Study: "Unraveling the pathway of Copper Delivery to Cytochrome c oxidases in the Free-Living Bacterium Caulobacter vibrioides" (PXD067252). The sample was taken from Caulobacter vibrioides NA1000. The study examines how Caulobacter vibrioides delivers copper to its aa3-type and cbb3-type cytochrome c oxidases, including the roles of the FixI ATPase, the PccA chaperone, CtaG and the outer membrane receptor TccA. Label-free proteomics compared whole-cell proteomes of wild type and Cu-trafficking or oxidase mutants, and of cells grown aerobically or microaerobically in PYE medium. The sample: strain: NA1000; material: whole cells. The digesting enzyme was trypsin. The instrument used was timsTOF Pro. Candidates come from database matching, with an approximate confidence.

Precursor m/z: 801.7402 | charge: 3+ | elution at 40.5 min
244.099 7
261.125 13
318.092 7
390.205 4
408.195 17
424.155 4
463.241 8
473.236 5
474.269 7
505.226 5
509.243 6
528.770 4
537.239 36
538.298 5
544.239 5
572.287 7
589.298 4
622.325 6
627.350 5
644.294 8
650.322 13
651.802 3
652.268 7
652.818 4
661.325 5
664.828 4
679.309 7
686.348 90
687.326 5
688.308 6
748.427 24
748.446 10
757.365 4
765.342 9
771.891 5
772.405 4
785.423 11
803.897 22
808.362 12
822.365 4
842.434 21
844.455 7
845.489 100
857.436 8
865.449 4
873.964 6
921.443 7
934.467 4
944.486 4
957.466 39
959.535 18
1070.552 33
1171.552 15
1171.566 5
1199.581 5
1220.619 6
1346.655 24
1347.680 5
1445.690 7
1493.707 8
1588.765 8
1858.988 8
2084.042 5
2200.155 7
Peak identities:
ion	m/z
y4	538.30
y6	748.43
y7	845.49
y8	959.54
y16	1858.99
b3	318.09
b7	757.37
b10	1171.55
b11++	651.80
b12++	687.33
Call: DSDLNLVREEMAANPPLVTYR (0.99)
Modifications: none
Calculated monoisotopic mass: 2402.1900 Da
Precursor error: +3.6 ppm
Matched intensity: 25%
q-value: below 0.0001
Protein: Thiol:disulfide interchange protein tlpA (CCNA_02293, A0A0H3CAB2)
Residues: 135-155
Protein's organism: Caulobacter vibrioides
Precursor neutral mass: 2402.199 Da
Order taken from the database: D1-D3, L4-N5, L6-V7, R8-E10, P16-L17, V18-R21